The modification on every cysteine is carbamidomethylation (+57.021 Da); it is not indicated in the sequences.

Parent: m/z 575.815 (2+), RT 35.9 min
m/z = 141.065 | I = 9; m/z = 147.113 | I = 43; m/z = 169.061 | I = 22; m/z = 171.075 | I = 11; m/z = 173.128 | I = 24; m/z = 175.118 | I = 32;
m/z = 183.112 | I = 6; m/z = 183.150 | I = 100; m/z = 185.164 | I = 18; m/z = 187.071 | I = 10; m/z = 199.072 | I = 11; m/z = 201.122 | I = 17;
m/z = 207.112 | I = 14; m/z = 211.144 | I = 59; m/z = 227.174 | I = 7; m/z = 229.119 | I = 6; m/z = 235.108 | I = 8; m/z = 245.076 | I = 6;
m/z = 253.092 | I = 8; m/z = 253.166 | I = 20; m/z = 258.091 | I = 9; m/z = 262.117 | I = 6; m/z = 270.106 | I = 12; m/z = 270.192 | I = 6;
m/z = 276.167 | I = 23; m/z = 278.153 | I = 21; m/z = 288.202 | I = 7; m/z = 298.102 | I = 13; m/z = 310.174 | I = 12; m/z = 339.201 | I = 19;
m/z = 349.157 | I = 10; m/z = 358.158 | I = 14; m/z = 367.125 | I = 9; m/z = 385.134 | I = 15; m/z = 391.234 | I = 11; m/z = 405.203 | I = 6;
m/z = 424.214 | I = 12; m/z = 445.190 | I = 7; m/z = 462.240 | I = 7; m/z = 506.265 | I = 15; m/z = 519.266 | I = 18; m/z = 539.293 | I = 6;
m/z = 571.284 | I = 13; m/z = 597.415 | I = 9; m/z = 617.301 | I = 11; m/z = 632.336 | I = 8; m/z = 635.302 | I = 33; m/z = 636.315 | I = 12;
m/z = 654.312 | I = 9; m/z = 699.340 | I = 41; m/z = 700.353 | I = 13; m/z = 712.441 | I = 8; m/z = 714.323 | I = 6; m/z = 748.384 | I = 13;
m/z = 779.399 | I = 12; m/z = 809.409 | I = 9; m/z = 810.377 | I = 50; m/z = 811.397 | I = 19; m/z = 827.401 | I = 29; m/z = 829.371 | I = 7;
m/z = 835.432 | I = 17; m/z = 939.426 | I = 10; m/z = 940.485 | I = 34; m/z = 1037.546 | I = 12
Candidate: IPLQGAFNYK [high]
PTMs: none
Chemical formula: C55H83N13O14
Calculated monoisotopic mass: 1149.6182 Da
Bond coverage: 8 of 9
Protein match: Prolactin-inducible protein (PIP, P12273)
Specificity: one end was not made by the enzyme
Fragment assignments:
147.11  y1
183.15  a2
211.14  b2
262.12  FN internal
310.17  y2
339.20  PLQ internal
424.21  y3
462.24  y8-NH3^2
519.27  y9^2
571.28  y4
699.34  y6
810.38  y7-NH3
827.40  y7
940.49  y8
1037.55  y9

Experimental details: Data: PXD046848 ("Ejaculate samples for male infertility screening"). Source species: Homo sapiens. Sample conditions: material: seminal plasma; clinical group: healthy normozoospermic fertile. The enzyme used for digestion was trypsin. Source instrument: Q Exactive HF.